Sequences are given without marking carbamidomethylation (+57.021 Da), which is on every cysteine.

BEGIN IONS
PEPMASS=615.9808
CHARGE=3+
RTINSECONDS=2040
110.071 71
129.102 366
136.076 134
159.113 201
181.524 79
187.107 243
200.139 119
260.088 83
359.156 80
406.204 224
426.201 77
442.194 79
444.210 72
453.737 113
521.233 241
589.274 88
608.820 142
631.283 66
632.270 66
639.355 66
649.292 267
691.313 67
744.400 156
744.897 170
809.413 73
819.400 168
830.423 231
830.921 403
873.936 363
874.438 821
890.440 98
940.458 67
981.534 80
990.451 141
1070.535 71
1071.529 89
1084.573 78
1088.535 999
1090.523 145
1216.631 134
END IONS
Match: VSGDSLAKPTAGLQDSSGR
Confidence: 99%
Runners-up: n/a
Mods: none; Chemical formula: C75H128N24O30; Monoisotopic mass: 1844.9228 Da; Share of listed intensity explained: 66%; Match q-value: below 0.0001; From protein: Uncharacterized protein (TGME49_229790, S8F059); Residues: 133-151; Precursor neutral mass: 1844.921 Da
Assigned peaks: 406.204 -> y4+, 521.233 -> y5+, 649.292 -> y6+, 819.400 -> y8+, 890.440 -> y9+, 1088.535 -> y11+, 1216.631 -> y12+, 608.820 -> y12++, 744.400 -> y15++, 830.423 -> y17++, 873.936 -> y18++, 187.107 -> b2+, 359.156 -> b4+, 1084.573 -> b12+, 631.283 -> y6-H2O+, 632.270 -> y6-NH3+, 1070.535 -> y11-H2O+, 159.113 -> a2+, 200.139 -> int. AK, 260.088 -> int. SGD, 444.210 -> int. LQDS, 744.897 -> y15++ isotope, 830.921 -> y17++ isotope, 1071.529 -> y11-H2O+ isotope

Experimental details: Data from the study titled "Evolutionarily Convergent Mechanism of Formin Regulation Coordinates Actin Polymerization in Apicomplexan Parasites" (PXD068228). The origin of the sample is Toxoplasma gondii ME49. The protein sample was treated with trypsin for digestion. Tandem mass spectra were obtained on Orbitrap Eclipse.